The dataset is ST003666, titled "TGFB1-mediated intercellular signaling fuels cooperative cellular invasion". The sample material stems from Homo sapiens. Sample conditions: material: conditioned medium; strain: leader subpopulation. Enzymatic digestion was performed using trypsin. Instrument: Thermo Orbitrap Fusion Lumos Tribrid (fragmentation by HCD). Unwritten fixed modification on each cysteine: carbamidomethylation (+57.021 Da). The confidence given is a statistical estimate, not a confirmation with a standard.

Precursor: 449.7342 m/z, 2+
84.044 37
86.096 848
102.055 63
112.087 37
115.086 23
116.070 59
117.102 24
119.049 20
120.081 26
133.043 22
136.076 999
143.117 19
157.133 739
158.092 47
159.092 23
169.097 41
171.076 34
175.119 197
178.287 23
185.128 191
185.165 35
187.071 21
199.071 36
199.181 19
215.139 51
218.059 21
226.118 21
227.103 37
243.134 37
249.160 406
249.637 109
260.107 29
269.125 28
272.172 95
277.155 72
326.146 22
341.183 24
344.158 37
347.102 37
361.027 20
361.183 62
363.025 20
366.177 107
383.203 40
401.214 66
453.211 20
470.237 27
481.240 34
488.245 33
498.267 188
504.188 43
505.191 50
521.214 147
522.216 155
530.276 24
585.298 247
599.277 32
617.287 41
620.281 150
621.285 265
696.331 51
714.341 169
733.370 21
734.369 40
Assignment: ALESPERP - 0.99
Chemical formula: C38H63N11O14 | Monoisotopic mass: 897.4556 Da | Explained intensity: 47% | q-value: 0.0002 | From protein: Phosphoglycerate kinase 1 (PGK1, P00558) | Position in protein: 200-207 | Cleavage: one end was not made by the enzyme
Identified fragments: 84.044 Imm-E-H2O; 86.096 Imm-L/I; 102.055 Imm-E; 112.087 Imm-R-NH3; 116.070 y1; 157.133 a2; 185.128 b2; 215.139 internal LE-CO; 227.103 internal PE; 243.134 internal LE; 249.637 y4++; 272.172 y2; 383.203 y3-H2O; 401.214 y3; 470.237 internal SPER; 481.240 y4-NH3; 498.267 y4; 585.298 y5; 696.331 y6-H2O; 714.341 y6